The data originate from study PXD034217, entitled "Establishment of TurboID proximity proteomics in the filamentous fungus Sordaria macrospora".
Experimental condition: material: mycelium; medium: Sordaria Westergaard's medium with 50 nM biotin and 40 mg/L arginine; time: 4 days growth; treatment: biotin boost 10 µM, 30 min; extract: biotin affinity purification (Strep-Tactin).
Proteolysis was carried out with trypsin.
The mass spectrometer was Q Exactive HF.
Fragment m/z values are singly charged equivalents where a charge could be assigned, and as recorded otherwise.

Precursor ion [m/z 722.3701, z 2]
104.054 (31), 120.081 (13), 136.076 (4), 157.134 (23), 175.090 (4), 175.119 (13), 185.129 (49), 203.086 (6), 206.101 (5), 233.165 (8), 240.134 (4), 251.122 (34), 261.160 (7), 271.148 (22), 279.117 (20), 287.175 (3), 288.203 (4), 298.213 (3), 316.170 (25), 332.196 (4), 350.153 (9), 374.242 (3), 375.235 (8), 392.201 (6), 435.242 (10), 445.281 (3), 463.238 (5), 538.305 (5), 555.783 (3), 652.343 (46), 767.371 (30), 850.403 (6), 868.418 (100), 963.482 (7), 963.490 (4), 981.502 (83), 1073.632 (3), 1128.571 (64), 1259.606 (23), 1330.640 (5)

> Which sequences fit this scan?
LAMFLTDNYSIR (99%)

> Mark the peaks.
  175.119 y1
  288.203 y2
  375.235 y3
  652.343 y5
  767.371 y6
  868.418 y7
  981.502 y8
  1128.571 y9
  1259.606 y10
  1330.640 y11
  185.129 b2
  316.170 b3
  463.238 b4
  850.403 y7-H2O
  963.490 y8-H2O
  555.783 y9-H2O^2
  157.134 a2
  435.242 a4
  175.090 int. AM-CO
  203.086 int. AM
  233.165 int. FL-CO
  251.122 int. MF-CO
  261.160 int. FL
  279.117 int. MF
  350.153 int. AMF
  392.201 int. MFL
  104.054 immonium M
  120.081 immonium F
  136.076 immonium Y

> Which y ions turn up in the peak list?
y1, y2, y3, y5, y6, y7, y8, y9, y10 and y11.